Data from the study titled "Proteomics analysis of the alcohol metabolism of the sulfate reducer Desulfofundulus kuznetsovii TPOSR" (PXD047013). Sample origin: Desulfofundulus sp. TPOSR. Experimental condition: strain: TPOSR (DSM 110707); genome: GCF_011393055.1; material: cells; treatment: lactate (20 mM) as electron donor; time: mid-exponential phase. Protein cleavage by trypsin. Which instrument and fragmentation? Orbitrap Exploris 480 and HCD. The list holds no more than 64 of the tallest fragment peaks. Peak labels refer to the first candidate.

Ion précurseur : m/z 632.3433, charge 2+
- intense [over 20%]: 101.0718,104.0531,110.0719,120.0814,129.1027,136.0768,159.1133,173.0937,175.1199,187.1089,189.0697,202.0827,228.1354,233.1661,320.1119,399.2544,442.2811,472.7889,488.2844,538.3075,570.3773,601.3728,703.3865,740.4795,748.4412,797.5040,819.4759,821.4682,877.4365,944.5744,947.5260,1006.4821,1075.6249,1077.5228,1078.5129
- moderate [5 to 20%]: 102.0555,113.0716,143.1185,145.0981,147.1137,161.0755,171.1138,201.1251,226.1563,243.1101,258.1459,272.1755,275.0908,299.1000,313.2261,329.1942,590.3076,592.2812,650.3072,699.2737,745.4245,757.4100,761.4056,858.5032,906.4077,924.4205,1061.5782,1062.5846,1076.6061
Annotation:
ion	m/z
y(1) +R	175.1199
y(4) +PGL	442.2811
y(5) +K	570.3773
y(7) +GI	740.4795
y(8) +G	797.5040
y(8)²⁺	399.2544
y(9) +F	944.5744
y(9)²⁺	472.7889
y(10) +M	1075.6249
y(10)²⁺	538.3075
b(2) +GM	189.0697
b(3) +M	320.1119
a(2)	161.0755
GGI internal	228.1354
immonium M	104.0531
immonium F	120.0814
Match: GMMFGGIKPGLR
ID confidence: 99%
Share of listed intensity explained: 35%
Cleavages seen: 7 of 11
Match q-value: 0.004
Neutral mass: 1262.672 Da